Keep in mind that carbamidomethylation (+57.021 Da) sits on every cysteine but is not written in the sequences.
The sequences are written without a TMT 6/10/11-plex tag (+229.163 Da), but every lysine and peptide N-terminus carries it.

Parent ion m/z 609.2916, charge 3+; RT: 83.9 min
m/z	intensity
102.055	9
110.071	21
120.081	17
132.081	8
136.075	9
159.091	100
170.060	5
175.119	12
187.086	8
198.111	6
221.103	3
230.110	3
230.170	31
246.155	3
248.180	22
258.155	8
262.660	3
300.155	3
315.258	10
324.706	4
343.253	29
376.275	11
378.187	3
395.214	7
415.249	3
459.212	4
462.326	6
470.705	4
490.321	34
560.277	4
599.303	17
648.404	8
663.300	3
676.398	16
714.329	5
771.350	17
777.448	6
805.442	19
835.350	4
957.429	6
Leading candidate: LFWEWGDGFHM(+15.99)R (99%)
Modifications: oxidation on M11; Theoretical neutral mass: 1824.8609 Da; Precursor error: -4.3 ppm; Share of listed intensity explained: 81%; Bonds covered: 8 of 11; Species: Mus musculus; Precursor neutral mass: 1824.853 Da
Fragment matches: 175.119 y1+ | 459.212 y3+ | 230.110 y3++ | 663.300 y5+ | 835.350 y7+ | 343.253 b1+ | 490.321 b2+ | 676.398 b3+ | 805.442 b4+ | 258.155 y2-CH4SO+ | 395.214 y3-CH4SO+ | 198.111 y3-CH4SO++ | 599.303 y5-CH4SO+ | 714.329 y6-CH4SO+ | 771.350 y7-CH4SO+ | 957.429 y8-CH4SO+ | 315.258 a1+ | 462.326 a2+ | 648.404 a3+ | 777.448 a4+ | 102.055 Imm-E | 110.071 Imm-H | 120.081 Imm-F | 159.091 Imm-W | 230.170 intact tag

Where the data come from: The sample under study is from Mus musculus. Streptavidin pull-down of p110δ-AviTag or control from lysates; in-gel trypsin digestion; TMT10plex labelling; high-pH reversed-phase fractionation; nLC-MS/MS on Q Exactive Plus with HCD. Protein cleavage by trypsin. Instrument and fragmentation method: Q Exactive Plus, HCD.